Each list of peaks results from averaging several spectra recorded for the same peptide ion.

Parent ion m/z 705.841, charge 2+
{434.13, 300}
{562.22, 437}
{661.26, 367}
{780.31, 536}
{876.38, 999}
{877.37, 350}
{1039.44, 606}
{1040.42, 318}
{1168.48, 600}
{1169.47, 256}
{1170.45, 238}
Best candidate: LEEYGSAVQDATK
How sure: 99%
Modifications: none
Elemental formula: C60H95N15O24
Calculated mass: 1409.6674 Da
Intensity explained: 85%
Backbone bonds with an ion: 6 of 12
Residues the ladder does not order: L1-E2, G5-A7, D10-K13
Matched peaks:
{434.13, 300} [y4]
{562.22, 437} [y5]
{661.26, 367} [y6]
{780.31, 536} [unknown]
{876.38, 999} [y9]
{877.37, 350} [y9 isotope]
{1039.44, 606} [y10]
{1040.42, 318} [y10 isotope]
{1168.48, 600} [y11]
{1169.47, 256} [y11 isotope]
{1170.45, 238} [unknown]

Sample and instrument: Source organism: Zea mays. Precursors were fragmented using HCD. Fragments were measured at unit resolution, so match them within 0.5 m/z.